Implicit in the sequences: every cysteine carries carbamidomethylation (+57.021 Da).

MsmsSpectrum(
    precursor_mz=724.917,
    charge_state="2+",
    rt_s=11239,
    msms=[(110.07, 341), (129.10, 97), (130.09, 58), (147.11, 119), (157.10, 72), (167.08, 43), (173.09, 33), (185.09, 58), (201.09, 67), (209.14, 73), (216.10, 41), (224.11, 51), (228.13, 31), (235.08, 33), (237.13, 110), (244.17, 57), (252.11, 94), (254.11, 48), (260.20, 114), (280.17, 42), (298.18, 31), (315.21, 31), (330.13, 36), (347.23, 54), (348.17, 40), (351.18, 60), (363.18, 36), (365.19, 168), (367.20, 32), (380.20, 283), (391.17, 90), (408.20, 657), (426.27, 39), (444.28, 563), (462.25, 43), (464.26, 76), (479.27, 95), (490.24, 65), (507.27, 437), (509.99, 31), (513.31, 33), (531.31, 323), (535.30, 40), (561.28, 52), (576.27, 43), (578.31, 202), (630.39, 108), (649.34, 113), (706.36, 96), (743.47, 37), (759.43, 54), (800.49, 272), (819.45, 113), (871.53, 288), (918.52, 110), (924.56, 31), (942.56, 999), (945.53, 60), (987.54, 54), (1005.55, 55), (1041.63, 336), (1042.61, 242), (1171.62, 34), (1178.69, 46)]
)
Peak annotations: 147.11 -> y1 | 260.20 -> y2 | 347.23 -> y3 | 444.28 -> y4 | 531.31 -> y5 | 630.39 -> y6 | 743.47 -> y7 | 800.49 -> y8 | 871.53 -> y9 | 942.56 -> y10 | 1041.63 -> y11 | 1178.69 -> y12 | 157.10 -> b1 | 408.20 -> b3 | 507.27 -> b4 | 578.31 -> b5 | 649.34 -> b6 | 706.36 -> b7 | 819.45 -> b8 | 918.52 -> b9 | 1005.55 -> b10 | 130.09 -> y1-NH3 | 426.27 -> y4-H2O | 513.31 -> y5-H2O | 924.56 -> y10-H2O | 254.11 -> b2-NH3 | 391.17 -> b3-NH3 | 490.24 -> b4-NH3 | 561.28 -> b5-NH3 | 987.54 -> b10-H2O | 1171.62 -> b12-H2O | 129.10 -> a1 | 380.20 -> a3 | 479.27 -> a4 | 167.08 -> SP-H2O internal | 185.09 -> SP internal | 209.14 -> HV-CO internal | 224.11 -> NH-CO internal | 237.13 -> HV internal | 252.11 -> NH internal | 280.17 -> PSL-H2O internal | 298.18 -> PSL internal | 351.18 -> NHV internal | 110.07 -> immonium H
Assignment: (+43.01)-LNHVAAGLVSPSLK (almost certain, 99%)
Mods: carbamylation on the N-terminus
Chemical formula: C64H109N19O19
Matched intensity: 85%
Bond coverage: 13 of 13
Source protein: Serine/arginine-rich splicing factor 11 (SRSF11, Q05519)
Protein's organism: Homo sapiens

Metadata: The sample under study is from Homo sapiens. Experimental condition: strain: HEK293T; material: cells; method: Q Exactive, data-dependent MS/MS. The protease here was trypsin. The peptide ions were fragmented by HCD.